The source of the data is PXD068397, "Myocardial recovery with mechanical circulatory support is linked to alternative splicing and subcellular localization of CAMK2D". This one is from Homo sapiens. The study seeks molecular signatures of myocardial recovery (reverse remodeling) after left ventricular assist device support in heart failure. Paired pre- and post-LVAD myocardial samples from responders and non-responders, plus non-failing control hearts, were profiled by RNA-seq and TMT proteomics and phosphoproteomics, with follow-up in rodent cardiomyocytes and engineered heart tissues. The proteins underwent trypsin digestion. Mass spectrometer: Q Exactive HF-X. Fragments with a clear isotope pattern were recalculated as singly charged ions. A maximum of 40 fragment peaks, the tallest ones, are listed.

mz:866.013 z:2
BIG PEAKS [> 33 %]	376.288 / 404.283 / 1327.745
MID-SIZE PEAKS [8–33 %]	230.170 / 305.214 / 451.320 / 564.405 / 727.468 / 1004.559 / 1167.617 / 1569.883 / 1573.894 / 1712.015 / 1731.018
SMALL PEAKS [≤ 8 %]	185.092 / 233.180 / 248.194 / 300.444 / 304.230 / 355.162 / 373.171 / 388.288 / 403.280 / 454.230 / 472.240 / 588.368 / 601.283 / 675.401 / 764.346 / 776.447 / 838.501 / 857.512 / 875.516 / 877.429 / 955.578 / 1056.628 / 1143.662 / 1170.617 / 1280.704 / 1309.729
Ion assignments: 451.320: y1, 564.405: y2, 727.468: y3, 955.578: y5, 1056.628: y6, 1143.662: y7, 1327.745: y9, 404.283: b1, 588.368: b3, 675.401: b4, 776.447: b5, 875.516: b6, 1004.559: b7, 1167.617: b8, 1280.704: b9, 838.501: y4-H2O, 1309.729: y9-H2O, 376.288: a1, 1731.018: precursor, 185.092: internal PS, 373.171: internal PSST, 472.240: internal PSSTV, 601.283: internal PSSTVE, 305.214: cleaved tag
Rank 1: (+304.21)-VPSSTVEYLK(+304.21) (confident)
Molecular formula: C67[13C]14H133N13[15N]4O23
Share of listed intensity explained: 79%
Order not shown by the fragments: P2-S3